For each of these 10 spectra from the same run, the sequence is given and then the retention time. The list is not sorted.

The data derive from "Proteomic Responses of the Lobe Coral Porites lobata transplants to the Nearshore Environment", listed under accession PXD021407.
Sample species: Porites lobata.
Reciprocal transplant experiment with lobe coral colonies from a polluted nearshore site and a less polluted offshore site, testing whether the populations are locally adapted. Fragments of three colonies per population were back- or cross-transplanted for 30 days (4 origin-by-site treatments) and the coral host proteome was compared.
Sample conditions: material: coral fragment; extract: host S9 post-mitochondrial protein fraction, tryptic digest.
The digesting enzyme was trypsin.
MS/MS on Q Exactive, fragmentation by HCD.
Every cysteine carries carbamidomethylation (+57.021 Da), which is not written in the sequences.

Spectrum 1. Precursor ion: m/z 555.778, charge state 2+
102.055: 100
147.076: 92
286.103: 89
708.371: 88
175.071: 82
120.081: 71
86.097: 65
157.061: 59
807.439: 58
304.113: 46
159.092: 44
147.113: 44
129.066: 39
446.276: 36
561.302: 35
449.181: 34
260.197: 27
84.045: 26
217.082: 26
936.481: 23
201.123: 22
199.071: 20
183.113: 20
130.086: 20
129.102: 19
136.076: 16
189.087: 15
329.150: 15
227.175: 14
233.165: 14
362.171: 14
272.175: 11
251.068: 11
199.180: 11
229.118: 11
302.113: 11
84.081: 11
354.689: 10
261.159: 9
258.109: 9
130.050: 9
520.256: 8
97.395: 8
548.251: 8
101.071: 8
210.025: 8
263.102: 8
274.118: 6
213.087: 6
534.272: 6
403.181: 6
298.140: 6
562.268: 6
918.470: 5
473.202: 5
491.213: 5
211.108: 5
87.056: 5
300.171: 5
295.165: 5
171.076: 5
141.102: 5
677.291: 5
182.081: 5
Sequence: SSEVFDWIK
ID confidence: confident, 99%
Peak identities:
102.055: 100 = E immonium
147.076: 92 = a2
286.103: 89 = b3-H2O
708.371: 88 = y5
175.071: 82 = b2
120.081: 71 = F immonium
86.097: 65 = L/I immonium
157.061: 59 = b2-H2O
807.439: 58 = y6
304.113: 46 = b3
159.092: 44 = W immonium
147.113: 44 = y1
129.066: 39 = n/a
446.276: 36 = y3
561.302: 35 = y4
449.181: 34 = int(FDW)
260.197: 27 = y2
84.045: 26 = E-H2O immonium
217.082: 26 = int(SE)
936.481: 23 = y7
201.123: 22 = int(EV-CO)
199.071: 20 = int(SE-H2O)
183.113: 20 = n/a
130.086: 20 = y1-NH3
129.102: 19 = y1-H2O
136.076: 16 = n/a
189.087: 15 = int(SE-CO)
329.150: 15 = n/a
227.175: 14 = n/a
233.165: 14 = n/a
362.171: 14 = int(VFD)
272.175: 11 = int(WI-CO)
251.068: 11 = n/a
199.180: 11 = n/a
229.118: 11 = int(EV)
302.113: 11 = int(DW)
84.081: 11 = K-NH3 immonium
354.689: 10 = y5²⁺
261.159: 9 = n/a
258.109: 9 = n/a
130.050: 9 = n/a
520.256: 8 = n/a
97.395: 8 = n/a
548.251: 8 = int(VFDW)
101.071: 8 = n/a
210.025: 8 = n/a
263.102: 8 = int(FD)
274.118: 6 = int(DW-CO)
213.087: 6 = n/a
534.272: 6 = n/a
403.181: 6 = b4
298.140: 6 = n/a
562.268: 6 = int(FDWI)
918.470: 5 = y7-H2O
473.202: 5 = n/a
491.213: 5 = int(EVFD)
211.108: 5 = int(EV-H2O)
87.056: 5 = n/a
300.171: 5 = int(WI)
295.165: 5 = n/a
171.076: 5 = n/a
141.102: 5 = n/a
677.291: 5 = n/a
182.081: 5 = n/a
Recorded at 68.9 min

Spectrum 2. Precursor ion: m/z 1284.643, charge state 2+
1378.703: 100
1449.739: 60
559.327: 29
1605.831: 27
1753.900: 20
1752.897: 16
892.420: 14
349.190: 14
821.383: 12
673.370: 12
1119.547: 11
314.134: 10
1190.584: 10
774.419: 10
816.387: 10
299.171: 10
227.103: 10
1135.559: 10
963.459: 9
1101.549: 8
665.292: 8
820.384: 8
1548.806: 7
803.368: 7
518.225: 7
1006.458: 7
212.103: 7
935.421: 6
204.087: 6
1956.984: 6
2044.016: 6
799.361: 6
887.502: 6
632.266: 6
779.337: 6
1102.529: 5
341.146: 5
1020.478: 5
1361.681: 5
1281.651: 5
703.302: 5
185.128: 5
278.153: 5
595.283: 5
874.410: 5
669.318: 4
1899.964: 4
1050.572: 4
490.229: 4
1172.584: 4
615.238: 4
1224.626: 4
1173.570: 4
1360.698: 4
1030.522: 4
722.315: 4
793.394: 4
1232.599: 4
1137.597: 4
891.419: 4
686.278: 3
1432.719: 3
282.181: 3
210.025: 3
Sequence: AINPESGFFGVAPGSSYLTNPIAMK
ID confidence: confident, 99%
Peak identities:
1378.703: 100 = y13
1449.739: 60 = y14
559.327: 29 = y5
1605.831: 27 = y16
1753.900: 20 = y17 13C
1752.897: 16 = y17
892.420: 14 = n/a
349.190: 14 = y3
821.383: 12 = n/a
673.370: 12 = y6
1119.547: 11 = b11
314.134: 10 = int(PES)
1190.584: 10 = b12
774.419: 10 = y7
816.387: 10 = b8
299.171: 10 = b3
227.103: 10 = int(PE)
1135.559: 10 = y22²⁺
963.459: 9 = b9
1101.549: 8 = n/a
665.292: 8 = int(PESGFF)
820.384: 8 = n/a
1548.806: 7 = y15
803.368: 7 = n/a
518.225: 7 = int(PESGF)
1006.458: 7 = n/a
212.103: 7 = int(NP)
935.421: 6 = n/a
204.087: 6 = n/a
1956.984: 6 = y19
2044.016: 6 = y20
799.361: 6 = b8-NH3
887.502: 6 = y8
632.266: 6 = n/a
779.337: 6 = n/a
1102.529: 5 = b11-NH3
341.146: 5 = int(NPE)
1020.478: 5 = b10
1361.681: 5 = y13-NH3
1281.651: 5 = y12
703.302: 5 = n/a
185.128: 5 = b2
278.153: 5 = y2
595.283: 5 = n/a
874.410: 5 = n/a
669.318: 4 = b7
1899.964: 4 = y18
1050.572: 4 = y9
490.229: 4 = n/a
1172.584: 4 = n/a
615.238: 4 = n/a
1224.626: 4 = y11
1173.570: 4 = n/a
1360.698: 4 = y13-H2O
1030.522: 4 = n/a
722.315: 4 = n/a
793.394: 4 = n/a
1232.599: 4 = n/a
1137.597: 4 = y10
891.419: 4 = n/a
686.278: 3 = n/a
1432.719: 3 = y14-NH3
282.181: 3 = int(PIA)
210.025: 3 = n/a
Recorded at 83.0 min

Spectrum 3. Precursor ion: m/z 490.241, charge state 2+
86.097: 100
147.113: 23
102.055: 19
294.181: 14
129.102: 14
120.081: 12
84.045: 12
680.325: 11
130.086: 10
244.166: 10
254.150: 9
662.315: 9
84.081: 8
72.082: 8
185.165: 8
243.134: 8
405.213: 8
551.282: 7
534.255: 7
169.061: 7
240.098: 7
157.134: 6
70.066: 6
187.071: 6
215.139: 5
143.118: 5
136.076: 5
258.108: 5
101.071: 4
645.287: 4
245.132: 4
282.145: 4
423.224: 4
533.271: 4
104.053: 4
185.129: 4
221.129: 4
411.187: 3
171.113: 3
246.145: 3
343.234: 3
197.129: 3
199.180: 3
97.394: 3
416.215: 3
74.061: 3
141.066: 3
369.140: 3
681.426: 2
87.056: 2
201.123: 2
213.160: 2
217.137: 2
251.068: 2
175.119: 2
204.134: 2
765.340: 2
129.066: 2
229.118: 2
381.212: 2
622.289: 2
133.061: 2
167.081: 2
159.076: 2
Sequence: EGLEQEFK
ID confidence: confident, 99%
Peak identities:
86.097: 100 = L/I immonium
147.113: 23 = y1
102.055: 19 = a1
294.181: 14 = y2
129.102: 14 = y1-H2O
120.081: 12 = F immonium
84.045: 12 = E-H2O immonium
680.325: 11 = y5
130.086: 10 = y1-NH3
244.166: 10 = n/a
254.150: 9 = n/a
662.315: 9 = y5-H2O
84.081: 8 = K-NH3 immonium
72.082: 8 = n/a
185.165: 8 = n/a
243.134: 8 = int(LE)
405.213: 8 = y3-H2O
551.282: 7 = y4
534.255: 7 = y4-NH3
169.061: 7 = b2-H2O
240.098: 7 = int(EQ-H2O)
157.134: 6 = n/a
70.066: 6 = n/a
187.071: 6 = b2
215.139: 5 = int(LE-CO)
143.118: 5 = int(GL-CO)
136.076: 5 = n/a
258.108: 5 = int(EQ)
101.071: 4 = Q immonium
645.287: 4 = n/a
245.132: 4 = n/a
282.145: 4 = b3-H2O
423.224: 4 = y3
533.271: 4 = y4-H2O
104.053: 4 = n/a
185.129: 4 = n/a
221.129: 4 = n/a
411.187: 3 = b4-H2O
171.113: 3 = int(GL)
246.145: 3 = n/a
343.234: 3 = n/a
197.129: 3 = n/a
199.180: 3 = n/a
97.394: 3 = n/a
416.215: 3 = n/a
74.061: 3 = n/a
141.066: 3 = n/a
369.140: 3 = n/a
681.426: 2 = n/a
87.056: 2 = n/a
201.123: 2 = n/a
213.160: 2 = n/a
217.137: 2 = n/a
251.068: 2 = n/a
175.119: 2 = n/a
204.134: 2 = n/a
765.340: 2 = n/a
129.066: 2 = n/a
229.118: 2 = n/a
381.212: 2 = n/a
622.289: 2 = n/a
133.061: 2 = n/a
167.081: 2 = n/a
159.076: 2 = a2
Recorded at 41.9 min

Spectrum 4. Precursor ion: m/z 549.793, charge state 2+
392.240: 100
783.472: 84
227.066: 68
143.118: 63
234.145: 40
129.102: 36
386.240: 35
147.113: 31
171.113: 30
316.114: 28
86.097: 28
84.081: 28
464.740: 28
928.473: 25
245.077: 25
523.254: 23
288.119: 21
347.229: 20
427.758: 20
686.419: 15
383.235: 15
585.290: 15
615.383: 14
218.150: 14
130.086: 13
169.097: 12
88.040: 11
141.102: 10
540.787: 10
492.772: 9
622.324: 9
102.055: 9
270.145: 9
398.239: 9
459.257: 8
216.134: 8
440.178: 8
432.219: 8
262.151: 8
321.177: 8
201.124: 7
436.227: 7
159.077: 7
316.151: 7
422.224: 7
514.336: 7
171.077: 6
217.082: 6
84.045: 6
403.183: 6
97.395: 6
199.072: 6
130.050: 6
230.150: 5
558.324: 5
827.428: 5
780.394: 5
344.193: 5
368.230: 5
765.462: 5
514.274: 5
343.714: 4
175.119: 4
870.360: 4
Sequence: [+42.0106]-SDAPATKPAAK
ID confidence: confident, 99%
Peak identities:
392.240: 100 = y8²⁺
783.472: 84 = y8
227.066: 68 = b2-H2O
143.118: 63 = n/a
234.145: 40 = n/a
129.102: 36 = y1-H2O
386.240: 35 = y4
147.113: 31 = y1
171.113: 30 = n/a
316.114: 28 = b3
86.097: 28 = n/a
84.081: 28 = K-NH3 immonium
464.740: 28 = n/a
928.473: 25 = n/a
245.077: 25 = b2
523.254: 23 = n/a
288.119: 21 = a3
347.229: 20 = n/a
427.758: 20 = y9²⁺
686.419: 15 = y7
383.235: 15 = y8-H2O²⁺
585.290: 15 = n/a
615.383: 14 = y6
218.150: 14 = y2
130.086: 13 = y1-NH3
169.097: 12 = int(AP)
88.040: 11 = D immonium
141.102: 10 = int(AP-CO)
540.787: 10 = parent-H2O²⁺
492.772: 9 = n/a
622.324: 9 = n/a
102.055: 9 = a1
270.145: 9 = int(PAT)
398.239: 9 = int(PATK)
459.257: 8 = n/a
216.134: 8 = n/a
440.178: 8 = n/a
432.219: 8 = b9-H2O²⁺
262.151: 8 = n/a
321.177: 8 = n/a
201.124: 7 = y2-NH3
436.227: 7 = n/a
159.077: 7 = n/a
316.151: 7 = n/a
422.224: 7 = n/a
514.336: 7 = y5
171.077: 6 = n/a
217.082: 6 = a2
84.045: 6 = n/a
403.183: 6 = n/a
97.395: 6 = n/a
199.072: 6 = n/a
130.050: 6 = b1
230.150: 5 = int(TK)
558.324: 5 = n/a
827.428: 5 = n/a
780.394: 5 = n/a
344.193: 5 = n/a
368.230: 5 = y4-H2O
765.462: 5 = y8-H2O
514.274: 5 = n/a
343.714: 4 = y7²⁺
175.119: 4 = n/a
870.360: 4 = n/a
Recorded at 17.3 min

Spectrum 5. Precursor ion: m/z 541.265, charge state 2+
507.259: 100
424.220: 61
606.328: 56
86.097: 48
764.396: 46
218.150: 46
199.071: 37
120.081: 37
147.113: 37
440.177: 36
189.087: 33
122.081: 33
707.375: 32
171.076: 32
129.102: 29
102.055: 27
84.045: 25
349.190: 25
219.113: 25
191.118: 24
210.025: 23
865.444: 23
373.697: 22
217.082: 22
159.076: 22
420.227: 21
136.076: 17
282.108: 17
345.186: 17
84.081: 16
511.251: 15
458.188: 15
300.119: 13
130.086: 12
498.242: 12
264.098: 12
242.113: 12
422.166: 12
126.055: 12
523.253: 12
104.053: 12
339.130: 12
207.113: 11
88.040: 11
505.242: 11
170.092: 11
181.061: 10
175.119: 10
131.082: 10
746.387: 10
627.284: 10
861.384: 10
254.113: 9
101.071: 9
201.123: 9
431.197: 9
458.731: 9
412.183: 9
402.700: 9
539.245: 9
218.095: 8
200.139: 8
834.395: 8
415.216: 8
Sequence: ESTGTVSAMAK
ID confidence: confident, 99%
Peak identities:
507.259: 100 = y5
424.220: 61 = y9-H2O²⁺
606.328: 56 = y6
86.097: 48 = n/a
764.396: 46 = y8
218.150: 46 = y2
199.071: 37 = b2-H2O
120.081: 37 = n/a
147.113: 37 = y1
440.177: 36 = n/a
189.087: 33 = a2
122.081: 33 = n/a
707.375: 32 = y7
171.076: 32 = n/a
129.102: 29 = y1-H2O
102.055: 27 = a1
84.045: 25 = E-H2O immonium
349.190: 25 = y3
219.113: 25 = n/a
191.118: 24 = n/a
210.025: 23 = n/a
865.444: 23 = y9
373.697: 22 = y8-H2O²⁺
217.082: 22 = b2
159.076: 22 = int(TG)
420.227: 21 = y4
136.076: 17 = n/a
282.108: 17 = n/a
345.186: 17 = y7-H2O²⁺
84.081: 16 = K-NH3 immonium
511.251: 15 = n/a
458.188: 15 = b5-H2O
300.119: 13 = b3-H2O
130.086: 12 = y1-NH3
498.242: 12 = n/a
264.098: 12 = n/a
242.113: 12 = n/a
422.166: 12 = n/a
126.055: 12 = n/a
523.253: 12 = n/a
104.053: 12 = M immonium
339.130: 12 = n/a
207.113: 11 = n/a
88.040: 11 = n/a
505.242: 11 = n/a
170.092: 11 = n/a
181.061: 10 = n/a
175.119: 10 = n/a
131.082: 10 = int(TG-CO)
746.387: 10 = y8-H2O
627.284: 10 = n/a
861.384: 10 = n/a
254.113: 9 = n/a
101.071: 9 = n/a
201.123: 9 = y2-NH3
431.197: 9 = n/a
458.731: 9 = n/a
412.183: 9 = n/a
402.700: 9 = n/a
539.245: 9 = n/a
218.095: 8 = n/a
200.139: 8 = y2-H2O
834.395: 8 = n/a
415.216: 8 = n/a
Recorded at 25.8 min

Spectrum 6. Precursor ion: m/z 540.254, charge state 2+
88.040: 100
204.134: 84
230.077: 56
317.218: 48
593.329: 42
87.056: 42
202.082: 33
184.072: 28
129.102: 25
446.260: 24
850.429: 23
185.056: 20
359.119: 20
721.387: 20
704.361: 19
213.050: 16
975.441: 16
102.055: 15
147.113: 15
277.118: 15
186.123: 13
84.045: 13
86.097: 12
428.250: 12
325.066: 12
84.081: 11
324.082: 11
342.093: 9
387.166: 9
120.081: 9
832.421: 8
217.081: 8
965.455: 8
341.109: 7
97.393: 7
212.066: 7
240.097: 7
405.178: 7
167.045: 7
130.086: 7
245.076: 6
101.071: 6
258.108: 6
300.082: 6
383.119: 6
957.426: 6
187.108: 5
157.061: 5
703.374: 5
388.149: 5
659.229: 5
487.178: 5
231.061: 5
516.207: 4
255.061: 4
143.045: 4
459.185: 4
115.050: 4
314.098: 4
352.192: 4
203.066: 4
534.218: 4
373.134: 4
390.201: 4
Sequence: NDEQFEIGK
ID confidence: confident, 99%
Peak identities:
88.040: 100 = D immonium
204.134: 84 = y2
230.077: 56 = b2
317.218: 48 = y3
593.329: 42 = y5
87.056: 42 = a1
202.082: 33 = a2
184.072: 28 = n/a
129.102: 25 = y1-H2O
446.260: 24 = y4
850.429: 23 = y7
185.056: 20 = n/a
359.119: 20 = b3
721.387: 20 = y6
704.361: 19 = y6-NH3
213.050: 16 = b2-NH3
975.441: 16 = n/a
102.055: 15 = E immonium
147.113: 15 = y1
277.118: 15 = int(FE)
186.123: 13 = y2-H2O
84.045: 13 = E-H2O immonium
86.097: 12 = L/I immonium
428.250: 12 = y4-H2O
325.066: 12 = n/a
84.081: 11 = K-NH3 immonium
324.082: 11 = n/a
342.093: 9 = b3-NH3
387.166: 9 = int(EQF-H2O)
120.081: 9 = F immonium
832.421: 8 = y7-H2O
217.081: 8 = int(DE-CO)
965.455: 8 = y8
341.109: 7 = b3-H2O
97.393: 7 = n/a
212.066: 7 = b2-H2O
240.097: 7 = int(EQ-H2O)
405.178: 7 = int(EQF)
167.045: 7 = n/a
130.086: 7 = y1-NH3
245.076: 6 = int(DE)
101.071: 6 = Q immonium
258.108: 6 = int(EQ)
300.082: 6 = n/a
383.119: 6 = n/a
957.426: 6 = n/a
187.108: 5 = y2-NH3
157.061: 5 = n/a
703.374: 5 = y6-H2O
388.149: 5 = n/a
659.229: 5 = n/a
487.178: 5 = b4
231.061: 5 = n/a
516.207: 4 = n/a
255.061: 4 = n/a
143.045: 4 = n/a
459.185: 4 = a4
115.050: 4 = n/a
314.098: 4 = n/a
352.192: 4 = y6-H2O²⁺
203.066: 4 = n/a
534.218: 4 = int(EQFE)
373.134: 4 = int(DEQ)
390.201: 4 = int(FEI)
Recorded at 39.2 min

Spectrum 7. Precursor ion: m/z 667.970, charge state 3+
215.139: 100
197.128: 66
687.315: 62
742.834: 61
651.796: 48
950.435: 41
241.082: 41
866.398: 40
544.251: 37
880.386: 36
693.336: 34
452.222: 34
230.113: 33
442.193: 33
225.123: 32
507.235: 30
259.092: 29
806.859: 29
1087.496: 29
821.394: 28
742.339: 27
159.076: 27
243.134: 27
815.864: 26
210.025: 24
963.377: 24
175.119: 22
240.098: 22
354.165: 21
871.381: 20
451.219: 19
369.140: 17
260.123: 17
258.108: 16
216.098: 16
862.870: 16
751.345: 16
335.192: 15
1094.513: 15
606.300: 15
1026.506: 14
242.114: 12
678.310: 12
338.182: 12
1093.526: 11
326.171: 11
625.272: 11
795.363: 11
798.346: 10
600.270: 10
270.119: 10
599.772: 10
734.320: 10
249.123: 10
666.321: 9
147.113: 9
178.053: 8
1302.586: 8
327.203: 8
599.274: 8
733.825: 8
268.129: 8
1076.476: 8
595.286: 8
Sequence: ELEEQASQHEQSVNSMR
ID confidence: confident, 99%
Peak identities:
215.139: 100 = a2
197.128: 66 = n/a
687.315: 62 = y12²⁺
742.834: 61 = y13-NH3²⁺
651.796: 48 = y11²⁺
950.435: 41 = y8
241.082: 41 = int(EE-H2O)
866.398: 40 = n/a
544.251: 37 = y9²⁺
880.386: 36 = y15²⁺
693.336: 34 = y6
452.222: 34 = n/a
230.113: 33 = int(EQ-CO)
442.193: 33 = n/a
225.123: 32 = b2-H2O
507.235: 30 = y4
259.092: 29 = int(EE)
806.859: 29 = y14-H2O²⁺
1087.496: 29 = y9
821.394: 28 = y7
742.339: 27 = y13-H2O²⁺
159.076: 27 = int(AS)
243.134: 27 = b2
815.864: 26 = y14²⁺
210.025: 24 = n/a
963.377: 24 = n/a
175.119: 22 = y1
240.098: 22 = int(EQ-H2O)
354.165: 21 = b3-H2O
871.381: 20 = y15-H2O²⁺
451.219: 19 = n/a
369.140: 17 = n/a
260.123: 17 = n/a
258.108: 16 = int(EQ)
216.098: 16 = int(SQ)
862.870: 16 = n/a
751.345: 16 = y13²⁺
335.192: 15 = n/a
1094.513: 15 = n/a
606.300: 15 = y5
1026.506: 14 = n/a
242.114: 12 = n/a
678.310: 12 = y12-H2O²⁺
338.182: 12 = n/a
1093.526: 11 = n/a
326.171: 11 = n/a
625.272: 11 = n/a
795.363: 11 = n/a
798.346: 10 = n/a
600.270: 10 = y10-NH3²⁺ 13C
270.119: 10 = n/a
599.772: 10 = y10-NH3²⁺
734.320: 10 = n/a
249.123: 10 = n/a
666.321: 9 = n/a
147.113: 9 = n/a
178.053: 8 = n/a
1302.586: 8 = y11
327.203: 8 = n/a
599.274: 8 = y10-H2O²⁺
733.825: 8 = n/a
268.129: 8 = n/a
1076.476: 8 = n/a
595.286: 8 = n/a
Another precursor seems to contribute: GGQNIAEAQEYR (2+, m/z 668.32): y2 338.182, y4 595.286, y5 666.321, y6 795.363, y7 866.398, y9 1093.526
Recorded at 33.2 min

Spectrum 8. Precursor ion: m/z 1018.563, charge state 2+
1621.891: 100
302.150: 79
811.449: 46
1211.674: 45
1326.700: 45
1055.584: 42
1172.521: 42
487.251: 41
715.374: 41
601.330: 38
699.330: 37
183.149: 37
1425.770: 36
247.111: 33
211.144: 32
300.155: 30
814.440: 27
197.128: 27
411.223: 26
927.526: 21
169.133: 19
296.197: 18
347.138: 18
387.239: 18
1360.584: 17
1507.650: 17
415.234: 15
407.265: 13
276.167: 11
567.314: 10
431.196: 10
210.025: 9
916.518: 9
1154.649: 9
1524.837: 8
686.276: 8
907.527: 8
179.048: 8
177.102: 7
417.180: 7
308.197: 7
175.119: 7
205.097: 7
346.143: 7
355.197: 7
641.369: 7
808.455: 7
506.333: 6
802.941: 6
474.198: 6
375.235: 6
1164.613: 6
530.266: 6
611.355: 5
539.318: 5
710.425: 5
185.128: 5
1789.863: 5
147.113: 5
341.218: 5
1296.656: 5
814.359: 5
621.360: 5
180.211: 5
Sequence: GFPLPVVDGVQLVNPEVTR
ID confidence: confident, 99%
Peak identities:
1621.891: 100 = y15
302.150: 79 = b3
811.449: 46 = y15²⁺
1211.674: 45 = y11
1326.700: 45 = y12
1055.584: 42 = y9
1172.521: 42 = n/a
487.251: 41 = y4-NH3
715.374: 41 = y6
601.330: 38 = y5
699.330: 37 = n/a
183.149: 37 = int(PL-CO)
1425.770: 36 = y13
247.111: 33 = n/a
211.144: 32 = int(PL)
300.155: 30 = n/a
814.440: 27 = y7
197.128: 27 = int(PV)
411.223: 26 = int(PVVD)
927.526: 21 = y8
169.133: 19 = int(PV-CO)
296.197: 18 = int(PVV)
347.138: 18 = n/a
387.239: 18 = a4
1360.584: 17 = n/a
1507.650: 17 = n/a
415.234: 15 = b4
407.265: 13 = int(PLPV)
276.167: 11 = y2
567.314: 10 = int(PVVDGV)
431.196: 10 = n/a
210.025: 9 = n/a
916.518: 9 = y17²⁺
1154.649: 9 = y10
1524.837: 8 = y14
686.276: 8 = n/a
907.527: 8 = n/a
179.048: 8 = n/a
177.102: 7 = a2
417.180: 7 = n/a
308.197: 7 = int(PLP)
175.119: 7 = y1
205.097: 7 = b2
346.143: 7 = n/a
355.197: 7 = n/a
641.369: 7 = n/a
808.455: 7 = n/a
506.333: 6 = int(PLPVV)
802.941: 6 = y15-NH3²⁺
474.198: 6 = n/a
375.235: 6 = y3
1164.613: 6 = n/a
530.266: 6 = n/a
611.355: 5 = b6
539.318: 5 = n/a
710.425: 5 = b7
185.128: 5 = n/a
1789.863: 5 = n/a
147.113: 5 = n/a
341.218: 5 = int(VQL)
1296.656: 5 = n/a
814.359: 5 = n/a
621.360: 5 = int(PLPVVD)
180.211: 5 = n/a
Another precursor seems to contribute: ALDMVFGMPNFDPDPNEK (2+, m/z 1018.96): y1 147.113, b2 185.128, b3 300.155, b4 431.196, b5 530.266, y6 699.330, y7 814.359, y10 1172.521, y12 1360.584, y13 1507.650
Recorded at 81.4 min

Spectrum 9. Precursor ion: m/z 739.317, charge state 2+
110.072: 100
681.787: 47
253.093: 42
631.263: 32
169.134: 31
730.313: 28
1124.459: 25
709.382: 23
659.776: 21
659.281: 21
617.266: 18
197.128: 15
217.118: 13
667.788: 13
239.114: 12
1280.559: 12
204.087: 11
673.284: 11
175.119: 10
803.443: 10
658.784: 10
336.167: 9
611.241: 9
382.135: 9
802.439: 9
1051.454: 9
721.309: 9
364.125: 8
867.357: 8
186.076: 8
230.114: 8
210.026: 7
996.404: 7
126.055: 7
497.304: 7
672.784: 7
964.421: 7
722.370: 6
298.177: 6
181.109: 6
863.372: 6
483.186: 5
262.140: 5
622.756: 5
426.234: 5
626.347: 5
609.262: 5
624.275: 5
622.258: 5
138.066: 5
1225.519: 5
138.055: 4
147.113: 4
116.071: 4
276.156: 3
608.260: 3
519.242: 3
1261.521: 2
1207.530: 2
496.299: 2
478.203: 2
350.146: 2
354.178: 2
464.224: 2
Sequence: HDETQQQEQHTP
ID confidence: confident, 99%
Peak identities:
110.072: 100 = H immonium
681.787: 47 = b11²⁺
253.093: 42 = b2
631.263: 32 = b10²⁺
169.134: 31 = n/a
730.313: 28 = parent-H2O²⁺
1124.459: 25 = b9
709.382: 23 = n/a
659.776: 21 = n/a
659.281: 21 = n/a
617.266: 18 = n/a
197.128: 15 = n/a
217.118: 13 = y2
667.788: 13 = n/a
239.114: 12 = int(HT)
1280.559: 12 = n/a
204.087: 11 = n/a
673.284: 11 = b11-H2O²⁺ 13C
175.119: 10 = n/a
803.443: 10 = n/a
658.784: 10 = n/a
336.167: 9 = y3-H2O
611.241: 9 = b5
382.135: 9 = b3
802.439: 9 = n/a
1051.454: 9 = n/a
721.309: 9 = n/a
364.125: 8 = b3-H2O
867.357: 8 = b7
186.076: 8 = n/a
230.114: 8 = int(TQ)
210.026: 7 = n/a
996.404: 7 = b8
126.055: 7 = n/a
497.304: 7 = n/a
672.784: 7 = b11-H2O²⁺
964.421: 7 = n/a
722.370: 6 = n/a
298.177: 6 = n/a
181.109: 6 = n/a
863.372: 6 = n/a
483.186: 5 = b4
262.140: 5 = n/a
622.756: 5 = b10-NH3²⁺
426.234: 5 = n/a
626.347: 5 = n/a
609.262: 5 = n/a
624.275: 5 = n/a
622.258: 5 = b10-H2O²⁺
138.066: 5 = n/a
1225.519: 5 = n/a
138.055: 4 = n/a
147.113: 4 = n/a
116.071: 4 = y1
276.156: 3 = n/a
608.260: 3 = n/a
519.242: 3 = n/a
1261.521: 2 = b10
1207.530: 2 = y10-H2O
496.299: 2 = n/a
478.203: 2 = n/a
350.146: 2 = n/a
354.178: 2 = y3
464.224: 2 = y4-H2O
Recorded at 17.0 min

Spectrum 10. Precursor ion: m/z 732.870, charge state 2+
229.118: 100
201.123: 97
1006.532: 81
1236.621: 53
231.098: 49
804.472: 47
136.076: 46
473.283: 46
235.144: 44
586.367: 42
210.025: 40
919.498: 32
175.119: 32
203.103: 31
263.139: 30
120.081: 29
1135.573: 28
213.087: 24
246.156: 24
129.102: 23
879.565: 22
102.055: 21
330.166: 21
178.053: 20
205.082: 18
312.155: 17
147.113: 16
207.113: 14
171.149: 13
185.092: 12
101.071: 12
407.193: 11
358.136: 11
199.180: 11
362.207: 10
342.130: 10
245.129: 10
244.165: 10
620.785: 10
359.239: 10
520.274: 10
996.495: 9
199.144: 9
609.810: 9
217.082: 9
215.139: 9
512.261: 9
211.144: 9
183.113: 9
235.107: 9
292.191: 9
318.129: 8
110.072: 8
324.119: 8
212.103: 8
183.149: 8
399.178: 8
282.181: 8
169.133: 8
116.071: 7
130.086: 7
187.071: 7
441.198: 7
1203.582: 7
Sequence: VETESDAFINIAR
ID confidence: confident, 99%
Peak identities:
229.118: 100 = b2
201.123: 97 = a2
1006.532: 81 = y9
1236.621: 53 = y11
231.098: 49 = int(ET)
804.472: 47 = y7
136.076: 46 = n/a
473.283: 46 = y4
235.144: 44 = n/a
586.367: 42 = y5
210.025: 40 = n/a
919.498: 32 = y8
175.119: 32 = y1
203.103: 31 = int(ET-CO)
263.139: 30 = n/a
120.081: 29 = F immonium
1135.573: 28 = y10
213.087: 24 = int(ET-H2O)
246.156: 24 = y2
129.102: 23 = n/a
879.565: 22 = n/a
102.055: 21 = E immonium
330.166: 21 = b3
178.053: 20 = n/a
205.082: 18 = n/a
312.155: 17 = b3-H2O
147.113: 16 = n/a
207.113: 14 = n/a
171.149: 13 = n/a
185.092: 12 = n/a
101.071: 12 = n/a
407.193: 11 = n/a
358.136: 11 = n/a
199.180: 11 = n/a
362.207: 10 = n/a
342.130: 10 = n/a
245.129: 10 = n/a
244.165: 10 = n/a
620.785: 10 = n/a
359.239: 10 = y3
520.274: 10 = n/a
996.495: 9 = n/a
199.144: 9 = n/a
609.810: 9 = y11-H2O²⁺
217.082: 9 = int(ES)
215.139: 9 = n/a
512.261: 9 = n/a
211.144: 9 = n/a
183.113: 9 = n/a
235.107: 9 = n/a
292.191: 9 = n/a
318.129: 8 = int(TES)
110.072: 8 = n/a
324.119: 8 = n/a
212.103: 8 = n/a
183.149: 8 = n/a
399.178: 8 = n/a
282.181: 8 = n/a
169.133: 8 = n/a
116.071: 7 = n/a
130.086: 7 = n/a
187.071: 7 = int(DA)
441.198: 7 = b4-H2O
1203.582: 7 = n/a
Recorded at 57.9 min